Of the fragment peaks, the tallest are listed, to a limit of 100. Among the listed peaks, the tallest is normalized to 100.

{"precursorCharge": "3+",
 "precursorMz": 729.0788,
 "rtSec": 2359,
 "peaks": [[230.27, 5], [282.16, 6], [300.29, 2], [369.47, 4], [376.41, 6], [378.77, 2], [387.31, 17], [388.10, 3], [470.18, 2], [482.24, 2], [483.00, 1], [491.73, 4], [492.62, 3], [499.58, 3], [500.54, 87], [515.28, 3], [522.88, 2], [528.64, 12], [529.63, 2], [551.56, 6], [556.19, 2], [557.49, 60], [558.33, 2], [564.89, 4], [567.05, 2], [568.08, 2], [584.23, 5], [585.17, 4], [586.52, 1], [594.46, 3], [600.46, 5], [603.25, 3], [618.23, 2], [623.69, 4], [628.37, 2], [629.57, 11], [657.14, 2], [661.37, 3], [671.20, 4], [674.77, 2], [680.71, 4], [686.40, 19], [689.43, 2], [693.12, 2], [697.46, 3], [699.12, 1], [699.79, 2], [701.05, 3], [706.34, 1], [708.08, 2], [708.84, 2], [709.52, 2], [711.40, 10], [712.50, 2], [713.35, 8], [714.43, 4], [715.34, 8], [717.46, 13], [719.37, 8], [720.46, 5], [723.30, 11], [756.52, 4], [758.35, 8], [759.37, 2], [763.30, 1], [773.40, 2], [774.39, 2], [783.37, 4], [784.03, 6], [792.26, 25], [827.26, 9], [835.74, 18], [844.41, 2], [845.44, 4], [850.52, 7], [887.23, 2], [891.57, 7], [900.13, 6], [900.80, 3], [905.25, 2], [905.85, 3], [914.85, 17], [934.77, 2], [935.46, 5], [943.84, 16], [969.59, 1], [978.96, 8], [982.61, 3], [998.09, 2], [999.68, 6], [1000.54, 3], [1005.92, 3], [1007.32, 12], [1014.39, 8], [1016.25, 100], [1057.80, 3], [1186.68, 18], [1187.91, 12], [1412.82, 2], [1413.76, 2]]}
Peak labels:
- 376.41: y1 +K(tmt)
- 999.68: y6
- 500.54: y6++
- 564.89: y7++ +E
- 792.26: y9++ +PK(tmt)
- 528.64: y9+++
- 835.74: y10++ +S
- 557.49: y10+++
- 900.13: y11++ +E
- 943.84: y12++ +S
- 629.57: y12+++
- 686.40: y13+++ +K(ac)
- 603.25: b5
- 1186.68: b8 +PK(tmt)E
- 1412.82: b10 +PE
- 756.52: y4-NH3
- 982.61: y6-NH3
- 282.16: b2-H2O
- 387.31: b3 or y4++
- 827.26: b12++ or y10-NH3++
- 723.30: prec-H2O+++
- 1000.54: y6 isotope
- 1413.76: b10 isotope
Best match: (ac)-SK(ac)SESPK(tmt)EPEQLRK(tmt)
Posterior probability: 99%
Elemental formula: C89[13C]8H163N23[15N]2O31
Calculated mass: 2184.2156 Da
Matched intensity: 47%
Cleavages seen: 9 of 13
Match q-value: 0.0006
Order not fixed by the main ion series: P6-K7, P9-E10, Q11-R13

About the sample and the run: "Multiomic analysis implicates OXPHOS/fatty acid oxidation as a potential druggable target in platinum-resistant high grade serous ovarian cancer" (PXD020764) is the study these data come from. The sample under study is from Homo sapiens. Sample conditions: material: cells; health: high grade serous ovarian cancer; extract: acetyl-lysine peptide enrichment (acetylome); multiplexed conditions: cell line pairs (platinum-sensitive and resistant), carboplatin 8 h, 24 h or vehicle, plus bridge channel. Peptides were produced with trypsin as the protease. Spectra were recorded on Orbitrap Fusion using CID fragmentation. MS2 resolution: low (0.5 m/z tolerance).